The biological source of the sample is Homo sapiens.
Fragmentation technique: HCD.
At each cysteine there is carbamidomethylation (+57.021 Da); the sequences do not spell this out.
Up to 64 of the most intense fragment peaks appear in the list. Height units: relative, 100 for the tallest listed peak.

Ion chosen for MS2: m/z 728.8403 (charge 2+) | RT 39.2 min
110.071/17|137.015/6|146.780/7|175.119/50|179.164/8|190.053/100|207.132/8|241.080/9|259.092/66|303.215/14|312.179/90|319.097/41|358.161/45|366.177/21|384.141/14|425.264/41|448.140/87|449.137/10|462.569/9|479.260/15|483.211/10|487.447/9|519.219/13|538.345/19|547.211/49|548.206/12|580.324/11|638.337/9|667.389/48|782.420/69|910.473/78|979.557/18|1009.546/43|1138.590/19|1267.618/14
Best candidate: [Acetyl]-M[Oxidation]EEVQDELIHR
Certainty: confident
Error: -0.2 ppm
Explained intensity: 84%
Precursor neutral mass: 1455.666 Da
Ions assigned:
110.071/17 (immonium H)|137.015/6 (none)|146.780/7 (none)|175.119/50 (y1)|179.164/8 (none)|190.053/100 (b1)|207.132/8 (none)|241.080/9 (none)|259.092/66 (internal EE)|303.215/14 (none)|312.179/90 (y2)|319.097/41 (b2)|358.161/45 (internal EEV)|366.177/21 (none)|384.141/14 (b3-CH4SO)|425.264/41 (y3)|448.140/87 (b3)|449.137/10 (none)|462.569/9 (none)|479.260/15 (none)|483.211/10 (b4-CH4SO)|487.447/9 (none)|519.219/13 (none)|538.345/19 (y4)|547.211/49 (b4)|548.206/12 (none)|580.324/11 (none)|638.337/9 (none)|667.389/48 (y5)|782.420/69 (y6)|910.473/78 (y7)|979.557/18 (none)|1009.546/43 (y8)|1138.590/19 (y9)|1267.618/14 (y10)